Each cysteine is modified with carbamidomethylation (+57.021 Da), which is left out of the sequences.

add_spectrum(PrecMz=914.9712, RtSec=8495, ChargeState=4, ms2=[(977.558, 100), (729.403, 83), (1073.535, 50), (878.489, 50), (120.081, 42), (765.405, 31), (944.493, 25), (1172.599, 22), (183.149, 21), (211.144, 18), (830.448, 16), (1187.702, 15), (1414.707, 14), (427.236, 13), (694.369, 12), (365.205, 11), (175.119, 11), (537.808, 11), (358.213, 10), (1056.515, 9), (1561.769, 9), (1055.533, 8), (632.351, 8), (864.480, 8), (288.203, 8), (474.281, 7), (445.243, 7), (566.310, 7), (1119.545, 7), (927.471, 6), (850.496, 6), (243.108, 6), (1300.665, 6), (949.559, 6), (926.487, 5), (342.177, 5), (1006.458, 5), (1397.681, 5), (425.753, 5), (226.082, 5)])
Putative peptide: LALMHGAALVPIFSFGENNLFNQVENTPGTWLR
ID confidence: secure, 99%
Modified residues: none
Molecular formula: C168H254N44O46S
Calculated monoisotopic mass: 3655.8610 Da
Precursor error: -1.4 ppm
Matched intensity: 94%
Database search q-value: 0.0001
Organism: Mus musculus
Observed mass: 3655.856 Da
Order not fixed by the main ion series: L1-H5, G6-A7, F13-L20, G29-T30
Annotated peaks:
120.08: imm F
175.12: y1
183.15: internal PI-CO
211.14: internal PI
243.11: internal NQ
288.20: y2
342.18: internal NNL
358.21: internal PIF
365.21: y6++
445.24: internal PIFS
474.28: y3
537.81: b11++
566.31: b5
632.35: y5
694.37: b7
729.40: y6
765.41: b8
830.45: y7
850.50: a9
878.49: b9
926.49: y8-H2O
927.47: y8-NH3
944.49: y8
949.56: a10
977.56: b10
1055.53: y9-H2O
1056.52: y9-NH3
1073.54: y9
1172.60: y10
1187.70: b12
1300.67: y11
1397.68: y12-NH3
1414.71: y12
1561.77: y13

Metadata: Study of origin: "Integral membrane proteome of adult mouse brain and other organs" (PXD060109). Derived from Mus musculus. Sample conditions: genotype: wild type; material: intestine; extract: integral membrane fraction (carbonate-extracted); time: adult. The protease here was trypsin.